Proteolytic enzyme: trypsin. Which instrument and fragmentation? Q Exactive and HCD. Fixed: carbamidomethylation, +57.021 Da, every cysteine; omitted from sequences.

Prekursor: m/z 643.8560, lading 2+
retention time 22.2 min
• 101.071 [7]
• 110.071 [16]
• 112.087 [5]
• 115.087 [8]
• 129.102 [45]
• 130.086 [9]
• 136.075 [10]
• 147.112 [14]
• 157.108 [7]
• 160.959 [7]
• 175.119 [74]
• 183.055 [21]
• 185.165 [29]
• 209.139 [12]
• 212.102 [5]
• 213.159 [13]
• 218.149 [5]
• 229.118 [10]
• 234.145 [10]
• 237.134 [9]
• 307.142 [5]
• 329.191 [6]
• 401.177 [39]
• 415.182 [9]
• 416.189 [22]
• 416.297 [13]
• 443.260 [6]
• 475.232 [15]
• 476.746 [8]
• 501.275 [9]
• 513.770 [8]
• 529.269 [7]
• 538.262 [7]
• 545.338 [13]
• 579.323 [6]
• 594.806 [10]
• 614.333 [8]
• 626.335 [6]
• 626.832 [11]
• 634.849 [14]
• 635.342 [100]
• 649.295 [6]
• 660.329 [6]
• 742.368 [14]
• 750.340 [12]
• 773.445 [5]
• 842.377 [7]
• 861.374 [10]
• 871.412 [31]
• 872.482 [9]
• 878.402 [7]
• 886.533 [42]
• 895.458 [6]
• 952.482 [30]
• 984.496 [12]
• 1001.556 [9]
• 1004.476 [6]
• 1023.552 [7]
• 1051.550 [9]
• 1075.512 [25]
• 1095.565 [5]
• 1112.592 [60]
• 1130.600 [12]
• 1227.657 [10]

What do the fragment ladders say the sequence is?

In neutral form, the 2+ precursor at m/z 643.8560 has a mass of 1285.697 Da.

Series: y; read from: C-terminus; start: water plus a proton (19.018):
y1 175.119: +156.101 = R
y3 416.297: +241.178 = a gap that could be K + L/I
y4 545.338: +129.041 = E
y6 773.445: +228.107 = a gap that could be D + L/I, or E + V, or M + P
y7 886.533: +113.088 = L/I
y8 1001.556: +115.023 = D
y9 1130.600: +129.044 = E
Interval from the last y ion to the full peptide (MH+): 156.10 = R

Here is the b series, read from the N-terminus and starting from a proton (1.007):
b? 401.177: +400.170 = a gap (residues unknown)
b? 742.368: +341.191 = a gap (residues unknown)
b? 871.412: +129.044 = E
b? 984.496: +113.084 = L/I
b? 1112.592: +128.096 = K
Subtracting water and the last b ion from MH+: 156.10 = R

That gives REDL[gap 228.107]ELKR; these steps do not settle the rest. L = Leu or Ile.

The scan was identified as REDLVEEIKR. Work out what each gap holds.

228.107 = VE (calculated 228.111)
Calculated mass 1285.699 Da; observed 1285.697 Da.

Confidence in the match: 99%
Fragment assignments:
| m/z | ion |
|---|---|
| 175.119 | y1 |
| 416.297 | y3 |
| 545.338 | y4 |
| 773.445 | y6 |
| 886.533 | y7 |
| 1001.556 | y8 |
| 1130.600 | y9 |
| 401.177 | b3 |
| 742.368 | b6 |
| 871.412 | b7 |
| 984.496 | b8 |
| 1112.592 | b9 |
| 157.108 | y1-H2O |
| 1095.565 | b9-NH3 |
| 634.849 | p-H2O++ |
| 635.342 | p-NH3++ |
| 185.165 | int LV-CO |
| 213.159 | int LV |
| 229.118 | int DL |
| 112.087 | R-NH3 immonium |